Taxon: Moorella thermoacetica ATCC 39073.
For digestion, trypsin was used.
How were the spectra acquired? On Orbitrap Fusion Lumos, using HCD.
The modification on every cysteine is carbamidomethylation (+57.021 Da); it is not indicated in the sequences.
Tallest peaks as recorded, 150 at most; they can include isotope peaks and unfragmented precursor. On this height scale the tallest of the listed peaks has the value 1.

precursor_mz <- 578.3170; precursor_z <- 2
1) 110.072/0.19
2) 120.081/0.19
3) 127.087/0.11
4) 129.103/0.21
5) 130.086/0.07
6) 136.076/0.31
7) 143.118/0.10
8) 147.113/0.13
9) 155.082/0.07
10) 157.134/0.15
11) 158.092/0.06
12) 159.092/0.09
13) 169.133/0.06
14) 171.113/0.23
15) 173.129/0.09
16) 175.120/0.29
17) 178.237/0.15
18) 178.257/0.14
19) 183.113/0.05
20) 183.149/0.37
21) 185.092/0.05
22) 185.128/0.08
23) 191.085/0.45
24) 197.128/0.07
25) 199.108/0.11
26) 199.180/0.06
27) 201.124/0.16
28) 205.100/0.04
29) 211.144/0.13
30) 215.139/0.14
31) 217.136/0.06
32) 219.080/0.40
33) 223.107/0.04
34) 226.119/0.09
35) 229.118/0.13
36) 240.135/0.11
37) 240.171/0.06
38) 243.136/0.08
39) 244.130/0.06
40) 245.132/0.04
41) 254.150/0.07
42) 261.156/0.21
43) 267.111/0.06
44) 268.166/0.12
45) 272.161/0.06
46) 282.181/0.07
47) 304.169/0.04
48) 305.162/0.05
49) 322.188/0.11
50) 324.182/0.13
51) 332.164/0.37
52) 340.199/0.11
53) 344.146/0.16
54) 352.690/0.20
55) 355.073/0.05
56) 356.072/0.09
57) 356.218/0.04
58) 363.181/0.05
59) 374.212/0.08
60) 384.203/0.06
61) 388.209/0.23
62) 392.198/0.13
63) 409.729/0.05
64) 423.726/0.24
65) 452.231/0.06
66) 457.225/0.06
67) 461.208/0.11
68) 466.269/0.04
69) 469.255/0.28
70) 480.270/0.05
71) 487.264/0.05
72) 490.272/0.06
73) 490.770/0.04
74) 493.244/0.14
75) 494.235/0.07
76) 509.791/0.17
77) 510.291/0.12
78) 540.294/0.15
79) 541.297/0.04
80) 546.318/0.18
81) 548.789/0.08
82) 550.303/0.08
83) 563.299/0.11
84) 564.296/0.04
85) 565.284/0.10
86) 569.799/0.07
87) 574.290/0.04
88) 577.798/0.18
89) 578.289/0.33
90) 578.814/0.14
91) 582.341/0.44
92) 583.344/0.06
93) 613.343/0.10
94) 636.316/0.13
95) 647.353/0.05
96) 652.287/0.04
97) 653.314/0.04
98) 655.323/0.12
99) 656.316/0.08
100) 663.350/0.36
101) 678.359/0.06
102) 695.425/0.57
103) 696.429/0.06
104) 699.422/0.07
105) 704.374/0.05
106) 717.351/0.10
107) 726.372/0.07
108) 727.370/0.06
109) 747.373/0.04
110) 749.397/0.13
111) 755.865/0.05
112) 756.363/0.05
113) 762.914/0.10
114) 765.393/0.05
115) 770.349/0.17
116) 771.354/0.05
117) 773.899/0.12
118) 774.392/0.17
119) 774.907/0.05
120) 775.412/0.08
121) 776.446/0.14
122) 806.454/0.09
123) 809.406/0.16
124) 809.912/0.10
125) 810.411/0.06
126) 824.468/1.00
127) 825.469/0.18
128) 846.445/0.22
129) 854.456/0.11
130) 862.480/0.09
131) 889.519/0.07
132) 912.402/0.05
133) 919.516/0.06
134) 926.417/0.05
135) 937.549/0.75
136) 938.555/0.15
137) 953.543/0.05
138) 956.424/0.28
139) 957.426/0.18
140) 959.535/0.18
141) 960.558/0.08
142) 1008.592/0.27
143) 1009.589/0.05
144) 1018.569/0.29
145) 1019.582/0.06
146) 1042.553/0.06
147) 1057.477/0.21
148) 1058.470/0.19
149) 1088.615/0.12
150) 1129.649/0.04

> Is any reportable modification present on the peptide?
Yes, it is modified: oxidation on M1.

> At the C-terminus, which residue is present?
Arginine, R.

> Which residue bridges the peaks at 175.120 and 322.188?
The gap equals 147.068 and corresponds to phenylalanine (F), which has a residue mass of 147.068.

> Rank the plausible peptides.
M(+15.99)ALEILFFR
Est. probability: 0.99

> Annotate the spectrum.
y6 at 824.47, y7 at 937.55, y5 at 695.43, a2 at 191.09, y4 at 582.34, b2 at 219.08, b3 at 332.16, y1 at 175.12, y3 at 469.26, y8 at 1008.59, immonium F at 120.08, y6 M+1 at 825.47, precursor-CH4SO++ at 546.32, y7 M+1 at 938.56, b3-CH4SO at 268.17, b5-CH4SO at 510.29, y2 at 322.19, b4 at 461.21, y6-H2O at 806.45, b2-CH4SO at 155.08, precursor-NH3++ at 569.80, y1-NH3 at 158.09, y3-NH3 at 452.23, y4 M+1 at 583.34, y5 M+1 at 696.43, y8 M+1 at 1009.59, y2-NH3 at 305.16, internal LEI at 356.22, a3 at 304.17, b5 at 574.29

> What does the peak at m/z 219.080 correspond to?
Ion b2 is the peak at m/z 219.080: the first 2 residues (MA), charge 1+.